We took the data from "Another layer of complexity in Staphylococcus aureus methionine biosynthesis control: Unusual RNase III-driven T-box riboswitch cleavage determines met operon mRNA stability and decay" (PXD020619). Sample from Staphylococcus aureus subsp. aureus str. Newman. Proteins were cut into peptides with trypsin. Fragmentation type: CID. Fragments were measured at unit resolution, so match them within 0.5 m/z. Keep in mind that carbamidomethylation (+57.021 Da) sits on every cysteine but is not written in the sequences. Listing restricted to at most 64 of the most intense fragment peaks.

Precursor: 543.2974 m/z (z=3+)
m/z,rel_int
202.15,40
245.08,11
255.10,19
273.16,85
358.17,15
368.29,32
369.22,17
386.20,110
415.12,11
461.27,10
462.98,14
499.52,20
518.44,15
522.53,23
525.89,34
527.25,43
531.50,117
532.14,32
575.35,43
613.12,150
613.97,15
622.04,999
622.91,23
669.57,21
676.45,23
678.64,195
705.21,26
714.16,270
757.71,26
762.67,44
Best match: NSAIPLKDLTNTNAR
Match confidence: 0.99
PTMs: none
Molecular formula: C68H118N22O24
Calculated monoisotopic mass: 1626.8689 Da
Matched intensity: 82%
Backbone bonds with an ion: 7 of 14
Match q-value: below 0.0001
Protein match: 2,3,4,5-tetrahydropyridine-2,6-dicarboxylate N-acetyltransferase (dapH, A6QGU8)
Residues: 80-94
Organism: Staphylococcus aureus
Precursor neutral mass: 1626.870 Da
Residues the ladder does not order: P5-L9, T12-R15
Assigned peaks:
622.04	y_11^2
714.16	y_13^2
678.64	y_12^2
613.12	y_11-H2O^2
386.20	b_4
273.16	b_3
575.35	y_5
527.25	b_10^2
202.15	b_2
368.29	b_4-H2O
757.71	y_14^2
676.45	y_6
669.57	y_12-H2O^2
461.27	y_4